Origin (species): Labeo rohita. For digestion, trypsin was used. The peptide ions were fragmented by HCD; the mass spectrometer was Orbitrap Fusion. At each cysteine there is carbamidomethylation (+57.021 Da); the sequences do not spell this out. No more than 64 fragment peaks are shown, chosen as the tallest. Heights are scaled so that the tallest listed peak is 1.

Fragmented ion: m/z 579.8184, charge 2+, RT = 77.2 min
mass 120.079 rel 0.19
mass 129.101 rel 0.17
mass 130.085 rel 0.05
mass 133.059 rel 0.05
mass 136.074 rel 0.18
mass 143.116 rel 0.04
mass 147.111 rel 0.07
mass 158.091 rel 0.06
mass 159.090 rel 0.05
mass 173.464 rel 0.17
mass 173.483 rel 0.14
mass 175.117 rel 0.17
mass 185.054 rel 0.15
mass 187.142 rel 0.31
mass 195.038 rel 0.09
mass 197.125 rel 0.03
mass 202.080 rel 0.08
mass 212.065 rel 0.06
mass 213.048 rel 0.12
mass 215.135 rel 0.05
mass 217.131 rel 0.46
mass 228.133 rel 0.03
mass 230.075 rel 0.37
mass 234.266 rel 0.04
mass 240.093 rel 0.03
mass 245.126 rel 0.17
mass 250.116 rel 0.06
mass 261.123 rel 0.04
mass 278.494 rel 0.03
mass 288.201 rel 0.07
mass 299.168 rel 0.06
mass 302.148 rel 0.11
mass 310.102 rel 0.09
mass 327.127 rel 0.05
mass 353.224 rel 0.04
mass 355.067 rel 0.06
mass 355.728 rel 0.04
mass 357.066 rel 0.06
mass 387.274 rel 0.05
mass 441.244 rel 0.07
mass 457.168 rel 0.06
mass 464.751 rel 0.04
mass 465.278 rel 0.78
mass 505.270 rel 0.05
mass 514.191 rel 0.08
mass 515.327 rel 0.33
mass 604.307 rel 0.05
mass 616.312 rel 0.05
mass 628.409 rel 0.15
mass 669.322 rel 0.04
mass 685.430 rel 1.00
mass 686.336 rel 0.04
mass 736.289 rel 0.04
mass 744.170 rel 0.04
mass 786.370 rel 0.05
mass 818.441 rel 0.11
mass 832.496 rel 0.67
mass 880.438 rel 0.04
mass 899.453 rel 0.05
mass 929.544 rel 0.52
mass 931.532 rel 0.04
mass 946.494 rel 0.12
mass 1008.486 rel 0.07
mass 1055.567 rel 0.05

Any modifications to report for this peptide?
No.

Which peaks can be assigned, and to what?
175.117 y1 +R; 288.201 y2 +I; 515.327 y4 +QV; 628.409 y5 +I; 685.430 y6 +G; 832.496 y7 +F; 929.544 y8 +P; 465.278 y8^2; 230.075 b2 +DN; 327.127 b3 +P; 158.091 y1-NH3; 212.065 b2-H2O; 213.048 b2-NH3; 310.102 b3-NH3; 457.168 b4-NH3; 514.191 b5-NH3; 202.080 a2; 217.131 int PF-CO; 228.133 int QV; 245.126 int PF; 299.168 int GIQ; 302.148 int PFG; 120.079 F immonium

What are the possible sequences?
DNPFGIQVIR
Estimated confidence: 0.99

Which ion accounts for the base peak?
m/z 685.430, ion y6, the last 6 residues (GIQVIR), charge 1+.

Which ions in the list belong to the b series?
b2 and b3.

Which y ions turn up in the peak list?
y1, y2, y4, y5, y6, y7 and y8.

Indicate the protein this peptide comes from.
Maltase (ROHU_001306, A0A498P211), residues 224 to 233; number of other genes with the same peptide: 3.